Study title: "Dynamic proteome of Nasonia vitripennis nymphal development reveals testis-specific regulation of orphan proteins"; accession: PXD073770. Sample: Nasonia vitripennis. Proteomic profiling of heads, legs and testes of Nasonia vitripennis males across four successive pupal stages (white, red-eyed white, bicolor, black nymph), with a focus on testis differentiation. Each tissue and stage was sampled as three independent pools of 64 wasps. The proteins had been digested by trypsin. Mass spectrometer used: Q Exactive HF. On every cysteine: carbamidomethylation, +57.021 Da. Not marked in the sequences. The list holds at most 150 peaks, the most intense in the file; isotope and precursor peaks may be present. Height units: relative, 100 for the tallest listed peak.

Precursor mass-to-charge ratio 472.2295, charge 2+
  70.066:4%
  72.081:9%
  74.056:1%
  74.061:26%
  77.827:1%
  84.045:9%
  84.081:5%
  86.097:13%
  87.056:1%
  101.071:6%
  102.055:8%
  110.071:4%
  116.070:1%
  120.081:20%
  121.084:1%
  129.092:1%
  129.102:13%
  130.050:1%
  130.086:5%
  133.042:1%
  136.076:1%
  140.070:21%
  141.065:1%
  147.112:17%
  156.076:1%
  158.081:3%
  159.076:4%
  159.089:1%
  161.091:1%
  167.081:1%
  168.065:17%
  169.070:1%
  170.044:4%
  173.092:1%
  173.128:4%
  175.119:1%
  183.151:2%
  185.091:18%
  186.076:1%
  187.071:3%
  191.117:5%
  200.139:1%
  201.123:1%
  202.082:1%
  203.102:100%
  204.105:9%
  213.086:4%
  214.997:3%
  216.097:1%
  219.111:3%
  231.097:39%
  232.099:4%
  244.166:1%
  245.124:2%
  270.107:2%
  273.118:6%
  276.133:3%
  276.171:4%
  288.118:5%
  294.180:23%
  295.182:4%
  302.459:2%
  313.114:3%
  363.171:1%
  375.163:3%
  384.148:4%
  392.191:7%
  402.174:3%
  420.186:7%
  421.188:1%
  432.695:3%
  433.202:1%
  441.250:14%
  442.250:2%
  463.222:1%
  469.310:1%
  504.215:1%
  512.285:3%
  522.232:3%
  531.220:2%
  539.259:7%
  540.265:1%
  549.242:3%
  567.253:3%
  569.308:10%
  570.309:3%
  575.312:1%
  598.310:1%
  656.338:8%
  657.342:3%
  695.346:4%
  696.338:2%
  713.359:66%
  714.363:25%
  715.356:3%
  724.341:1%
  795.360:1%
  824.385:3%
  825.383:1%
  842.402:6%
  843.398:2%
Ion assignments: 203.10: a2; 713.36: y7; 231.10: b2; 74.06: a1; 714.36: y7 M+1; 294.18: y2; 120.08: immonium F; 147.11: y1; 441.25: y3; 129.10: y1-H2O; 569.31: y5; 84.05: immonium E-H2O; 204.11: a2 M+1; 656.34: y6; 102.06: immonium E; 273.12: internal GSGA; 842.40: y8; 191.12: internal AF-CO; 84.08: immonium K-NH3; 288.12: b3; 130.09: y1-NH3; 695.35: y7-H2O; 232.10: b2 M+1; 213.09: b2-H2O; 295.18: y2 M+1; 159.08: internal EG-CO; 276.17: y2-H2O; 276.13: internal GAF; 824.39: y8-H2O; 187.07: internal EG; 657.34: y6 M+1; 570.31: y5 M+1; 512.29: y4; 219.11: internal AF; 270.11: b3-H2O; 696.34: y7-NH3; 442.25: y3 M+1; 463.22: precursor-H2O^2; 216.10: internal SGA; 825.38: y8-H2O M+1; 121.08: immonium F M+1; 202.08: internal GSG
Best candidate: TEGSGAFFK (confidence 0.99)
PTMs: none | Calculated mass: 942.4447 Da | Mass error: -0.3 ppm | Share of listed intensity explained: 70% | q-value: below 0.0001 | Species: Nasonia vitripennis | Order not shown by the fragments: none